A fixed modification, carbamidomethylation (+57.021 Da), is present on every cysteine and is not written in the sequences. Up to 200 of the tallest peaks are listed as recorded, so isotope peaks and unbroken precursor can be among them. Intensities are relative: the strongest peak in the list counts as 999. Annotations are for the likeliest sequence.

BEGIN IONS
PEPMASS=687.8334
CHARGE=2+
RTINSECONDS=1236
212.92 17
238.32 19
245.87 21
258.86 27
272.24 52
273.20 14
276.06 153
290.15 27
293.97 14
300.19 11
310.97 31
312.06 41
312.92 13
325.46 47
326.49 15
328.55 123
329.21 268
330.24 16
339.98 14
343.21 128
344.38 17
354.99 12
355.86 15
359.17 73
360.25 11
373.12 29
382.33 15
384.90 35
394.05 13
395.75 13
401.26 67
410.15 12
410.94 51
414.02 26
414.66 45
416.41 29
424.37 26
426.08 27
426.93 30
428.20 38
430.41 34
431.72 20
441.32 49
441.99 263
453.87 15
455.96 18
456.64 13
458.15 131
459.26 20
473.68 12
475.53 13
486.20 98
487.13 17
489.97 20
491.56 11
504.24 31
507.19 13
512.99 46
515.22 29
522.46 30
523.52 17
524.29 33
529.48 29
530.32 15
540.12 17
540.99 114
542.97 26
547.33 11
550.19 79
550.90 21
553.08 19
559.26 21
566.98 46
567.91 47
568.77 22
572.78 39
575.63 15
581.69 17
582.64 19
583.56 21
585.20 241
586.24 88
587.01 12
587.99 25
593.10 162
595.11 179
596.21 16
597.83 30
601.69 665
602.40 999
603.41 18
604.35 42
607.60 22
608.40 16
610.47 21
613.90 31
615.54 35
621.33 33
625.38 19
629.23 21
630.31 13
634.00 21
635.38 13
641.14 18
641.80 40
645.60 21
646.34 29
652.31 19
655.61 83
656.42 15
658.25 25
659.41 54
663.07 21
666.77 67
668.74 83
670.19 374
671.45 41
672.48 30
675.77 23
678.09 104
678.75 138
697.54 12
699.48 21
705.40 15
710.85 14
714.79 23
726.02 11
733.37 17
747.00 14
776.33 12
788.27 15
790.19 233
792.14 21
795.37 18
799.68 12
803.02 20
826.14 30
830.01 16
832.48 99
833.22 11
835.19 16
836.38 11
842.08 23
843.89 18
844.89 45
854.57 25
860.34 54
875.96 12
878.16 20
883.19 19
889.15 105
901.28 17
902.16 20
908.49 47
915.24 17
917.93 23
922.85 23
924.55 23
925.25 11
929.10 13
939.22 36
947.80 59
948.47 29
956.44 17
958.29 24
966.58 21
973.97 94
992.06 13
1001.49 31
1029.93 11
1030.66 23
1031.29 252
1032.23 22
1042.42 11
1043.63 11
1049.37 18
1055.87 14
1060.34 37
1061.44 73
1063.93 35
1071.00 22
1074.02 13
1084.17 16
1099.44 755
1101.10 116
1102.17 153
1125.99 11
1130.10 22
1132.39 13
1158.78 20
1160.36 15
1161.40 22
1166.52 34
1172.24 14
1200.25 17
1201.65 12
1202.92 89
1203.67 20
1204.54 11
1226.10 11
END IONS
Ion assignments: 401.26 y3+, 515.22 y4+, 646.34 y5+, 790.19 y7+, 889.15 y8+, 1099.44 y10+, 276.06 b2+, 373.12 b3+, 486.20 b4+, 585.20 b5+, 860.34 b8+, 458.15 a4+, 678.75 precursor-H2O++, 487.13 b4+ 13C, 586.24 b5+ 13C
Top hit: M[+15.9949]QPIVGSMNPER
Reliability: very high, 99%
Other candidates: n/a
PTMs: oxidation on M1; Formula: C56H95N17O19S2; Theoretical neutral mass: 1373.6432 Da; Share of listed intensity explained: 21%; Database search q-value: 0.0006; Neutral mass: 1373.652 Da; Order not fixed by the main ion series: M1-Q2, G6-S7, P10-R12

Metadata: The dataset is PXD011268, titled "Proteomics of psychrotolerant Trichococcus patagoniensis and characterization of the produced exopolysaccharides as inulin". Species of origin: Trichococcus patagoniensis. Recorded for this sample: strain: DSM 18806T; material: cells; treatment: growth at 0 °C; extract: French press lysate, in-gel tryptic digest; fraction: gel slice c. Enzymatic digestion was performed using trypsin. Mass spectrometer LTQ Orbitrap, fragmentation CID. Fragments were measured at unit resolution, so match them within 0.5 m/z.